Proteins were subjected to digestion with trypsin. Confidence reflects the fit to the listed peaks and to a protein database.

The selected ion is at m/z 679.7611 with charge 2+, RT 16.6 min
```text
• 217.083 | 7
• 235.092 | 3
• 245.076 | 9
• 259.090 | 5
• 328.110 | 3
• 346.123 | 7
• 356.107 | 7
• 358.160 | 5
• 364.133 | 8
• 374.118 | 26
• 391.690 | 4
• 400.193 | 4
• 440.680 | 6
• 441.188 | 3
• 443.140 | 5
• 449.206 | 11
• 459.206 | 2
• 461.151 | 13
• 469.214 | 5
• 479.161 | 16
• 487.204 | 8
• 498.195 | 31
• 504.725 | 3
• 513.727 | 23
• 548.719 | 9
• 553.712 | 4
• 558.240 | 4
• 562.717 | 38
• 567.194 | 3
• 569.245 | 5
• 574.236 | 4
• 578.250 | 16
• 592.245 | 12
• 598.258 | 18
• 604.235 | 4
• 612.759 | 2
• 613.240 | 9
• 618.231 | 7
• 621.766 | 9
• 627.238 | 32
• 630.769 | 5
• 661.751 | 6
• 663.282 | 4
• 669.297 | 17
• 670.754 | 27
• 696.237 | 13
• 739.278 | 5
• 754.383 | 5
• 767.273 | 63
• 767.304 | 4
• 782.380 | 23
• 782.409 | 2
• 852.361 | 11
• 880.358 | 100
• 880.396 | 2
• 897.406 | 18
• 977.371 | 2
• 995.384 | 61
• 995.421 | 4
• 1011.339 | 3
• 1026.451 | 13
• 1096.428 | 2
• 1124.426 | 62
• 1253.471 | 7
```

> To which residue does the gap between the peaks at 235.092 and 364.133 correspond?
A difference of 129.041 is observed; it matches glutamate (E), residue mass 129.043.

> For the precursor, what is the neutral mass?
That works out to 1357.508 Da: (m/z − 1.00728) × 2.

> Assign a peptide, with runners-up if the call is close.
ARGDS[Phospho]EALDEES - 99%

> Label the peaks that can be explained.
mz,ion
217.083,y2-H2O
235.092,y2
245.076,internal DE
259.090,internal EE
346.123,y3-H2O
356.107,internal DEE-H2O
358.160,internal LDE
364.133,y3
374.118,internal DEE
391.690,b8-H3PO4++
400.193,b4
440.680,b8++
449.206,b9-H3PO4++
461.151,y4-H2O
469.214,b5-H3PO4
479.161,y4
487.204,internal LDEE
498.195,b9++
513.727,b10-H3PO4++
553.712,b10-H2O++
562.717,b10++
567.194,b5
574.236,y5-H2O
578.250,b11-H3PO4++
592.245,y5
598.258,b6-H3PO4
618.231,b11-H2O++
627.238,b11++
630.769,precursor-H3PO4++
663.282,y6
669.297,b7-H3PO4
670.754,precursor-H2O++
696.237,b6
739.278,a7
767.273,b7
782.380,b8-H3PO4
852.361,a8
880.358,b8
897.406,b9-H3PO4
977.371,b9-H2O
995.384,b9
1026.451,b10-H3PO4
1096.428,a10
1124.426,b10
1253.471,b11